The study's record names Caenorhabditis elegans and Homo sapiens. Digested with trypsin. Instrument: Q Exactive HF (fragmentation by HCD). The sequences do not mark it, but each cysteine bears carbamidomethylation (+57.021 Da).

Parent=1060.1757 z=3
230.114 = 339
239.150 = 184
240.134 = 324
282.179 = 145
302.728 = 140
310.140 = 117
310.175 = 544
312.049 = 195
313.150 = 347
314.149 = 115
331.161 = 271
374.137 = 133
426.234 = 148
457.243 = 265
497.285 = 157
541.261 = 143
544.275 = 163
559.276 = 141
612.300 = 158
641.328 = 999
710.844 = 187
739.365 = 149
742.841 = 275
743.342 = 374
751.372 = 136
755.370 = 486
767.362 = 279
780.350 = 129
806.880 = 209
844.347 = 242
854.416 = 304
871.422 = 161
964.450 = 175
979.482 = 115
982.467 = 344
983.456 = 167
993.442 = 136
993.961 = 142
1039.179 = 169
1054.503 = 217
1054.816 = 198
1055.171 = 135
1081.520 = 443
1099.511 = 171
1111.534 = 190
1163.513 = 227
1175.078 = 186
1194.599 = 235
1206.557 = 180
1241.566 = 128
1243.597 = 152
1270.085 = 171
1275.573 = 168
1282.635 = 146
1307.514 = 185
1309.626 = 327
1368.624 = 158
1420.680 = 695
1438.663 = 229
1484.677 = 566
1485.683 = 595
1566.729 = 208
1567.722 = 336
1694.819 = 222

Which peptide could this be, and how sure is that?
* SAATLDAHSQVLDEQKPM[+15.9949]EEQVNPSFYK (probable, 85%)
* SAATLDAHSQVLDEQKP[+15.9949]MEEQVNPSFYK (unlikely, 15%)
The peaks do not settle the modification site.

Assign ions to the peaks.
{"y2+": 310.18, "y3+": 457.24, "y4+": 544.28, "y5+": 641.33, "y6+": 755.37, "y9+": 1111.53, "y12+": 1484.68, "y12++": 742.84, "y13++": 806.88, "y20++": 1206.56, "b3+": 230.11, "b4+": 331.16, "b6+": 559.28, "b8+": 767.36, "b9+": 854.42, "b10+": 982.47, "b11+": 1081.52, "b11++": 541.26, "b12+": 1194.60, "b13+": 1309.63, "b14+": 1438.66, "b15+": 1566.73, "b16+": 1694.82, "b4-H2O+": 313.15, "b5-H2O+": 426.23, "b7-H2O+": 612.30, "b10-H2O+": 964.45, "b14-H2O+": 1420.68, "b14-H2O++": 710.84, "a8+": 739.37, "p-NH3+++": 1054.50, "internal-PM[+15.9949]E": 374.14, "y12++ isotope": 743.34, "y12+ isotope": 1485.68, "b15+ isotope": 1567.72}